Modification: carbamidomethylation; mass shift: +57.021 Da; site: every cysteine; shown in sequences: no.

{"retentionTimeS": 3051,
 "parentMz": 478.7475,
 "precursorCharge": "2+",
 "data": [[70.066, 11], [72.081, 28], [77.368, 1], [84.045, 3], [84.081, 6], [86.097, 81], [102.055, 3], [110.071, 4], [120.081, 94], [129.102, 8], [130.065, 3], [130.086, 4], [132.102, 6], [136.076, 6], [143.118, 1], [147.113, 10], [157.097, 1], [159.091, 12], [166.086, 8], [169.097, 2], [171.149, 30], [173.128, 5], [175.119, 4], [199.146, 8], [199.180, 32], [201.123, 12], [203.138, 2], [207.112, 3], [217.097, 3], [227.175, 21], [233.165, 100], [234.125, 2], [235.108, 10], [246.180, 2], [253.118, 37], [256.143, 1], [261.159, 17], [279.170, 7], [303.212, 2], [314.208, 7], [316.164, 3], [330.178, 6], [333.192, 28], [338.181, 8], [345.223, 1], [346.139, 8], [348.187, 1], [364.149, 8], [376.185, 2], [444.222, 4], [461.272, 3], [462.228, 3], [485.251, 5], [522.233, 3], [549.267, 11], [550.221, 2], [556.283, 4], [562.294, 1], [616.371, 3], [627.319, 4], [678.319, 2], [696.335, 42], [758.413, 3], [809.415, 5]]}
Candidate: FIFSEWK
Probability: 0.99
Mods: none
Elemental formula: C49H65N9O11
Calculated mass: 955.4804 Da
Error: +0.1 ppm
Bond coverage: 5 of 6
From protein: Fatty acyl-CoA reductase (PSYICH_LOCUS10074, A0A9P0D4R5)
Organism: Psylliodes chrysocephalus
Observed mass: 955.480 Da
Order not fixed by the main ion series: S4-E5
Matched peaks: 84.045 (imm E-H2O), 84.081 (imm K-NH3), 86.097 (imm L/I), 102.055 (imm E), 120.081 (imm F), 129.102 (y1-H2O), 130.086 (y1-NH3), 147.113 (y1), 159.091 (imm W), 207.112 (FS-CO internal), 217.097 (FS-H2O internal), 233.165 (a2), 235.108 (FS internal), 261.159 (b2), 316.164 (y2-NH3), 333.192 (y2), 346.139 (FSE-H2O internal), 364.149 (FSE internal), 444.222 (y3-H2O), 549.267 (y4), 678.319 (y5-H2O), 696.335 (y5), 809.415 (y6)

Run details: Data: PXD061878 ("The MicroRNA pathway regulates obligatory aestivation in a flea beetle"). Origin (species): Psylliodes chrysocephalus. Sample details: material: whole body, adult females (pool of 4). Proteins were proteolysed with trypsin. The instrument was Q Exactive, and the fragmentation method was HCD.